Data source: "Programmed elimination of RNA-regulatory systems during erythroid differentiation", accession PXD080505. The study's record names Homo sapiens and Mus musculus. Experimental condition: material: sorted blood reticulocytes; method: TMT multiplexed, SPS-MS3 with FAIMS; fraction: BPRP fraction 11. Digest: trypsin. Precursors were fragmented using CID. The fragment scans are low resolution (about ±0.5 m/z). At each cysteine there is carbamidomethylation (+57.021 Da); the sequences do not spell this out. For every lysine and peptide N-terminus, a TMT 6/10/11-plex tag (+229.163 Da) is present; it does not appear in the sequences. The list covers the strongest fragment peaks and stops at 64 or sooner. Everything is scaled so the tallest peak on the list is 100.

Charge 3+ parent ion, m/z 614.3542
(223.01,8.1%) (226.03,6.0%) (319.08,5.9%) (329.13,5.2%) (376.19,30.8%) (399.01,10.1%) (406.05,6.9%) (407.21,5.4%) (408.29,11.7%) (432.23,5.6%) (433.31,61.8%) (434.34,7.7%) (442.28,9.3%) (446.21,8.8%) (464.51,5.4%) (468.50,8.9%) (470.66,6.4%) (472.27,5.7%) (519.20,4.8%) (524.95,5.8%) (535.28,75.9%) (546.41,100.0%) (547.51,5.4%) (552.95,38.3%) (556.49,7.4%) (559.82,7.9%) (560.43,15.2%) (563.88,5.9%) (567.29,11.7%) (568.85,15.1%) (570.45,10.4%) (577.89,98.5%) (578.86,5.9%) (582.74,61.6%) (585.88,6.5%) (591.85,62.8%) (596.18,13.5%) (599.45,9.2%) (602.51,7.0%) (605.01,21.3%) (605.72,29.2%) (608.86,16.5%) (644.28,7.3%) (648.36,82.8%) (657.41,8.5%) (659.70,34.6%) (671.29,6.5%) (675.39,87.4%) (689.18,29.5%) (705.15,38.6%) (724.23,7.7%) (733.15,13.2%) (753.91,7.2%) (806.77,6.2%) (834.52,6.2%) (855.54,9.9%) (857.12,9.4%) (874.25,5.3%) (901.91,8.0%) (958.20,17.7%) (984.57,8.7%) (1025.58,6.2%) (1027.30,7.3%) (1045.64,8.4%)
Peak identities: {"y3": 546.41, "b9²⁺": 648.36, "b8²⁺": 591.85, "y2": 433.31, "b8-H2O²⁺": 582.74, "b10²⁺": 705.15, "y4": 659.70, "y1": 376.19, "b3": 689.18, "y5²⁺": 399.01, "y6²⁺": 442.28, "y7": 984.57, "b7": 1045.64, "y2 iso1": 434.34, "b3-H2O": 671.29, "b6-H2O²⁺": 470.66, "y3 iso1": 547.51}
Top candidate: SWWPATSHIIGK (0.99)
Modifications: only the fixed ones | Chemical formula: C82[13C]8H135N19[15N]2O20 | Calculated mass: 1840.0401 Da | Precursor error: +0.3 ppm | Backbone bonds with an ion: 8 of 11